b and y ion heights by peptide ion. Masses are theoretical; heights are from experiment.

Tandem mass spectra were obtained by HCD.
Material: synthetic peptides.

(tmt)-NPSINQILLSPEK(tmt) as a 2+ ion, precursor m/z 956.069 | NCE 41
Mz = 344.213, h = 100, ann = b1; Mz = 376.276, h = 60, ann = y1; Mz = 441.266, h = 13, ann = b2; Mz = 505.318, h = 7, ann = y2; Mz = 528.298, h = 49, ann = b3; Mz = 602.371, h = 76, ann = y3;
Mz = 641.382, h = 21, ann = b4; Mz = 689.403, h = 46, ann = y4; Mz = 755.425, h = 26, ann = b5; Mz = 784.466, h = 2, ann = y12²⁺; Mz = 802.487, h = 15, ann = y5; Mz = 883.484, h = 37, ann = b6;
Mz = 915.571, h = 12, ann = y6; Mz = 996.568, h = 16, ann = b7; Mz = 1028.655, h = 4, ann = y7; Mz = 1109.652, h = 9, ann = b8; Mz = 1156.714, h = 1, ann = y8; Mz = 1222.736, h = 2, ann = b9

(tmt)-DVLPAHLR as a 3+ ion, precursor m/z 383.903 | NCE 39
Mz = 175.119, h = 23, ann = y1; Mz = 213.135, h = 10, ann = y3²⁺; Mz = 248.653, h = 2, ann = y4²⁺; Mz = 288.203, h = 13, ann = y2; Mz = 297.180, h = 5, ann = y5²⁺; Mz = 345.197, h = 100, ann = b1;
Mz = 425.262, h = 20, ann = y3; Mz = 444.266, h = 75, ann = b2; Mz = 496.299, h = 26, ann = y4; Mz = 557.350, h = 25, ann = b3; Mz = 593.352, h = 32, ann = y5; Mz = 654.402, h = 1, ann = b4;
Mz = 725.440, h = 1, ann = b5

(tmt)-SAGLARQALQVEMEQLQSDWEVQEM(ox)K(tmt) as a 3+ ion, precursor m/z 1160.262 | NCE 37
Mz = 317.202, h = 16, ann = b1; Mz = 376.276, h = 55, ann = y1; Mz = 388.239, h = 12, ann = b2; Mz = 393.245, h = 9, ann = b6²⁺; Mz = 445.261, h = 7, ann = b3; Mz = 457.274, h = 4, ann = b7²⁺;
Mz = 492.793, h = 6, ann = b8²⁺; Mz = 523.311, h = 19, ann = y2; Mz = 549.335, h = 8, ann = b9²⁺; Mz = 558.345, h = 14, ann = b4; Mz = 613.364, h = 58, ann = b10²⁺; Mz = 629.382, h = 8, ann = b5;
Mz = 652.354, h = 17, ann = y3; Mz = 662.899, h = 26, ann = b11²⁺; Mz = 727.420, h = 96, ann = b12²⁺; Mz = 780.412, h = 23, ann = y4; Mz = 785.483, h = 7, ann = b6; Mz = 792.940, h = 45, ann = b13²⁺;
Mz = 857.461, h = 90, ann = b14²⁺; Mz = 879.481, h = 13, ann = y5; Mz = 921.491, h = 100, ann = b15²⁺; Mz = 978.033, h = 29, ann = b16²⁺; Mz = 984.579, h = 6, ann = b8; Mz = 1008.523, h = 12, ann = y6;
Mz = 1042.062, h = 22, ann = b17²⁺; Mz = 1085.578, h = 5, ann = b18²⁺; Mz = 1097.663, h = 10, ann = b9; Mz = 1143.092, h = 34, ann = b19²⁺; Mz = 1194.603, h = 8, ann = y7; Mz = 1225.721, h = 11, ann = b10;
Mz = 1236.131, h = 3, ann = b20²⁺; Mz = 1300.652, h = 8, ann = b21²⁺; Mz = 1309.630, h = 3, ann = y8; Mz = 1324.790, h = 7, ann = b11; Mz = 1396.662, h = 7, ann = y9; Mz = 1453.832, h = 9, ann = b12;
Mz = 1524.720, h = 3, ann = y10; Mz = 1584.873, h = 3, ann = b13; Mz = 1713.916, h = 6, ann = b14; Mz = 1841.974, h = 3, ann = b15

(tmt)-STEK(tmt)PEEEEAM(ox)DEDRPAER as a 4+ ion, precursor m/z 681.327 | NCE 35
Mz = 175.119, h = 82, ann = y1; Mz = 236.629, h = 3, ann = y4²⁺; Mz = 304.162, h = 4, ann = y2; Mz = 314.680, h = 100, ann = y5²⁺; Mz = 317.202, h = 10, ann = b1; Mz = 372.193, h = 52, ann = y6²⁺;
Mz = 375.199, h = 4, ann = y3; Mz = 418.250, h = 3, ann = b2; Mz = 436.715, h = 84, ann = y7²⁺; Mz = 452.779, h = 61, ann = b4²⁺; Mz = 472.251, h = 61, ann = y4; Mz = 494.228, h = 11, ann = y8²⁺;
Mz = 547.292, h = 22, ann = b3; Mz = 565.827, h = 31, ann = b6²⁺; Mz = 603.264, h = 5, ann = y10²⁺; Mz = 628.353, h = 10, ann = y5; Mz = 630.348, h = 37, ann = b7²⁺; Mz = 694.869, h = 44, ann = b8²⁺;
Mz = 726.006, h = 4, ann = y16³⁺; Mz = 743.379, h = 4, ann = y6; Mz = 751.019, h = 3, ann = b15³⁺; Mz = 759.390, h = 61, ann = b9²⁺; Mz = 794.909, h = 35, ann = b10²⁺; Mz = 796.828, h = 3, ann = y13²⁺;
Mz = 850.064, h = 12, ann = b18³⁺; Mz = 904.550, h = 6, ann = b4; Mz = 909.876, h = 4, ann = y15²⁺; Mz = 925.940, h = 8, ann = b12²⁺; Mz = 1047.975, h = 8, ann = b14²⁺; Mz = 1174.552, h = 9, ann = b16²⁺

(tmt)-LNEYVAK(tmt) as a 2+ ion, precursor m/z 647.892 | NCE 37
Mz = 343.254, h = 48, ann = b1; Mz = 376.276, h = 100, ann = y1; Mz = 447.313, h = 67, ann = y2; Mz = 457.297, h = 29, ann = b2; Mz = 546.381, h = 38, ann = y3; Mz = 586.340, h = 62, ann = b3;
Mz = 709.445, h = 34, ann = y4; Mz = 749.403, h = 70, ann = b4; Mz = 838.487, h = 19, ann = y5; Mz = 848.472, h = 48, ann = b5; Mz = 919.509, h = 28, ann = b6; Mz = 952.530, h = 32, ann = y6

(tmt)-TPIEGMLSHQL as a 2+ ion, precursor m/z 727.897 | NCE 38
Mz = 132.102, h = 2, ann = y1; Mz = 260.160, h = 5, ann = y2; Mz = 331.218, h = 36, ann = b1; Mz = 397.219, h = 15, ann = y3; Mz = 484.251, h = 5, ann = y4; Mz = 541.355, h = 10, ann = b3;
Mz = 597.336, h = 2, ann = y5; Mz = 598.321, h = 3, ann = b9²⁺; Mz = 662.350, h = 7, ann = b10²⁺; Mz = 670.397, h = 14, ann = b4; Mz = 727.419, h = 100, ann = b5; Mz = 785.397, h = 1, ann = y7;
Mz = 858.459, h = 41, ann = b6; Mz = 914.440, h = 1, ann = y8; Mz = 971.543, h = 18, ann = b7; Mz = 1058.575, h = 28, ann = b8; Mz = 1124.577, h = 2, ann = y10

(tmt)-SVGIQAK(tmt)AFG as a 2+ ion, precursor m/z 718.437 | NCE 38
Mz = 317.202, h = 82, ann = b1; Mz = 416.271, h = 44, ann = b2; Mz = 473.292, h = 66, ann = b3; Mz = 571.869, h = 100, ann = b7²⁺; Mz = 586.376, h = 49, ann = b4; Mz = 607.387, h = 60, ann = b8²⁺;
Mz = 651.403, h = 40, ann = y4; Mz = 680.921, h = 26, ann = b9²⁺; Mz = 714.435, h = 62, ann = b5; Mz = 722.440, h = 39, ann = y5; Mz = 785.472, h = 30, ann = b6; Mz = 850.498, h = 36, ann = y6;
Mz = 963.582, h = 11, ann = y7; Mz = 1020.604, h = 47, ann = y8; Mz = 1119.672, h = 22, ann = y9

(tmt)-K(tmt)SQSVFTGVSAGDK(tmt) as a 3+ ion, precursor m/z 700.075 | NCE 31
Mz = 294.218, h = 2, ann = b1²⁺; Mz = 337.734, h = 2, ann = b2²⁺; Mz = 353.700, h = 3, ann = y5²⁺; Mz = 376.276, h = 44, ann = y1; Mz = 401.763, h = 9, ann = b3²⁺; Mz = 403.234, h = 1, ann = y6²⁺;
Mz = 445.279, h = 21, ann = b4²⁺; Mz = 482.269, h = 3, ann = y8²⁺; Mz = 491.303, h = 10, ann = y2; Mz = 494.813, h = 53, ann = b5²⁺; Mz = 548.324, h = 56, ann = y3; Mz = 555.803, h = 2, ann = y9²⁺;
Mz = 568.347, h = 66, ann = b6²⁺; Mz = 587.428, h = 2, ann = b1; Mz = 618.871, h = 61, ann = b7²⁺; Mz = 619.361, h = 63, ann = y4; Mz = 647.382, h = 93, ann = b8²⁺; Mz = 696.916, h = 100, ann = b9²⁺;
Mz = 706.393, h = 94, ann = y5; Mz = 740.432, h = 50, ann = b10²⁺; Mz = 775.951, h = 21, ann = b11²⁺; Mz = 802.519, h = 2, ann = b3; Mz = 804.461, h = 8, ann = b12²⁺; Mz = 805.462, h = 16, ann = y6;
Mz = 861.975, h = 29, ann = b13²⁺; Mz = 862.483, h = 64, ann = y7; Mz = 889.551, h = 4, ann = b4; Mz = 963.531, h = 34, ann = y8; Mz = 988.619, h = 12, ann = b5; Mz = 1110.599, h = 23, ann = y9;
Mz = 1135.688, h = 9, ann = b6; Mz = 1209.668, h = 3, ann = y10; Mz = 1236.735, h = 4, ann = b7; Mz = 1293.757, h = 4, ann = b8; Mz = 1296.700, h = 3, ann = y11; Mz = 1392.825, h = 4, ann = b9;
Mz = 1511.790, h = 1, ann = y13

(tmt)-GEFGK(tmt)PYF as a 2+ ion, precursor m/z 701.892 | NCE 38
Mz = 287.192, h = 11, ann = b1; Mz = 329.150, h = 7, ann = y2; Mz = 416.234, h = 40, ann = b2; Mz = 426.202, h = 16, ann = y3; Mz = 489.295, h = 100, ann = b5²⁺; Mz = 537.821, h = 7, ann = b6²⁺;
Mz = 563.303, h = 14, ann = b3; Mz = 619.353, h = 36, ann = b7²⁺; Mz = 620.324, h = 22, ann = b4; Mz = 783.460, h = 8, ann = y4; Mz = 840.482, h = 16, ann = y5; Mz = 977.582, h = 9, ann = b5;
Mz = 987.550, h = 12, ann = y6; Mz = 1116.593, h = 4, ann = y7

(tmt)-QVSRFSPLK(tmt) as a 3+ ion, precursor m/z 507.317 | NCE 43
Mz = 120.081, h = 61, ann = immonium F; Mz = 293.710, h = 18, ann = y3²⁺; Mz = 337.226, h = 3, ann = y4²⁺; Mz = 350.719, h = 31, ann = b4²⁺; Mz = 358.229, h = 71, ann = b1; Mz = 376.276, h = 100, ann = y1;
Mz = 410.760, h = 3, ann = y5²⁺; Mz = 424.253, h = 5, ann = b5²⁺; Mz = 457.297, h = 54, ann = b2; Mz = 467.769, h = 10, ann = b6²⁺; Mz = 488.811, h = 2, ann = y6²⁺; Mz = 489.360, h = 49, ann = y2;
Mz = 532.327, h = 5, ann = y7²⁺; Mz = 544.329, h = 24, ann = b3; Mz = 572.837, h = 5, ann = b8²⁺; Mz = 586.413, h = 79, ann = y3; Mz = 673.445, h = 25, ann = y4; Mz = 820.513, h = 13, ann = y5;
Mz = 847.499, h = 1, ann = b5; Mz = 934.531, h = 2, ann = b6; Mz = 1144.668, h = 1, ann = b8